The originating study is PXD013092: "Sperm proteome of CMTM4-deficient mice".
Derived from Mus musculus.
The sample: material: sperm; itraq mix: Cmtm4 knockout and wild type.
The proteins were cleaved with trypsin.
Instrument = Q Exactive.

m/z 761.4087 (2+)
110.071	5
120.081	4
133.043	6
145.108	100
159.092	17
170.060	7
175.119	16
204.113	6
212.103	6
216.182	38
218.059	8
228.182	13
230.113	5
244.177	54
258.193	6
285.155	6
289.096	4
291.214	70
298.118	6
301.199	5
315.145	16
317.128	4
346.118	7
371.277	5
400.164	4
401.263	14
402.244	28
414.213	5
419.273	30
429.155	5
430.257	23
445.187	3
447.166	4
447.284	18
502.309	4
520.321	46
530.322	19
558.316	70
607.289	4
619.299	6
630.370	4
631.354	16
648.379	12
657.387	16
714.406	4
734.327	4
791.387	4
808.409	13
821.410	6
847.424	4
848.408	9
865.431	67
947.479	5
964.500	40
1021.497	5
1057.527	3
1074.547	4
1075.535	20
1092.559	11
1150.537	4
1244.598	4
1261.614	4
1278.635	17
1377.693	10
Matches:
1. (itraq4)-VWQVGC(cam)QTQK(itraq4) | 99%
Modified residues: an iTRAQ 4-plex tag on the N-terminus, carbamidomethylation on C6 and an iTRAQ 4-plex tag on K10; Calculated monoisotopic mass: 1520.8013 Da; Precursor error: +1.0 ppm; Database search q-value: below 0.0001; Protein's organism: Mus musculus; Precursor neutral mass: 1520.803 Da; Residues whose order the peaks leave open: none
Fragment annotation:
mz,ion
291.214,y1
419.273,y2
520.321,y3
648.379,y4
808.409,y5
865.431,y6
964.500,y7
1092.559,y8
1278.635,y9
244.177,b1
430.257,b2
558.316,b3
657.387,b4
714.406,b5
401.263,y2-H2O
402.244,y2-NH3
502.309,y3-H2O
630.370,y4-H2O
631.354,y4-NH3
791.387,y5-NH3
847.424,y6-H2O
848.408,y6-NH3
947.479,y7-NH3
1074.547,y8-H2O
1075.535,y8-NH3
1261.614,y9-NH3
216.182,a1
530.322,a3
212.103,internal QT-H2O
218.059,internal GC(cam)
230.113,internal QT
285.155,internal QVG
289.096,internal C(cam)Q
315.145,internal WQ
317.128,internal VGC(cam)
346.118,internal GC(cam)Q
414.213,internal WQV
445.187,internal QVGC(cam)
447.166,internal GC(cam)QT
133.043,imm. C(cam)
159.092,imm. W
145.108,intact tag